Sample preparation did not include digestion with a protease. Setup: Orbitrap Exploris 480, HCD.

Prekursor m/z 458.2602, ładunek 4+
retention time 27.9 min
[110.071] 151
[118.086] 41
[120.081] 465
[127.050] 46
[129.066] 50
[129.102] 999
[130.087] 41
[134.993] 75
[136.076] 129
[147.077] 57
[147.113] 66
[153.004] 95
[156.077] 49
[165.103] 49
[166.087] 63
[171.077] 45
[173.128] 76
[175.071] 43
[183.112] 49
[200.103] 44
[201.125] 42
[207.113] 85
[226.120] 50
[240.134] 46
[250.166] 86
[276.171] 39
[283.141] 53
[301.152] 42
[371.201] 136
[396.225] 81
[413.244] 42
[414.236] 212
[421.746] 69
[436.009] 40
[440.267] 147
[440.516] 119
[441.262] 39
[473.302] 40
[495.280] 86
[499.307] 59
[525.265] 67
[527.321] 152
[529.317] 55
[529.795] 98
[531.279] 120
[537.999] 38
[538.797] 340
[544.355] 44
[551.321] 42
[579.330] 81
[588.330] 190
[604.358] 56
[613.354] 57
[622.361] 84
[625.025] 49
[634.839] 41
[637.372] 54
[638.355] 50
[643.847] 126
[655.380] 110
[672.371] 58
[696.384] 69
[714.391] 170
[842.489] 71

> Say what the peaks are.
- y1+ +K, 147.113
- y3+ +SH, 371.201
- y4+ +K, 499.307
- y6+ +TN, 714.391
- y7+ +K, 842.489
- y7++, 421.746
- y8++ +F, 495.280
- y9++ +S, 538.797
- y10++ +V, 588.330
- b3+ +GDK, 301.152
- b4+ +I, 414.236
- b5+ +L, 527.321
- b6+ +Q, 655.380
- y1-H2O+, 129.102
- y1-NH3+, 130.087
- y6-H2O+, 696.384
- y9-H2O++, 529.795
- y10-H2O++, 579.330
- y11-NH3++, 643.847
- b3-H2O+, 283.141
- b4-H2O+, 396.225
- b6-H2O+, 637.372
- b6-NH3+, 638.355
- FK internal, 276.171
- Imm-H, 110.071
- Imm-F, 120.081

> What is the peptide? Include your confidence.
GDKILQVSFKTNKSHK 0.99

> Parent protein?
ELAV-like protein 1 (ELAVL1, Q15717, Homo sapiens), residues 311 to 326.

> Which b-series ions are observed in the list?
b3, b4, b5 and b6.

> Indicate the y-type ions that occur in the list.
y1, y3, y4, y6, y7, y8, y9 and y10.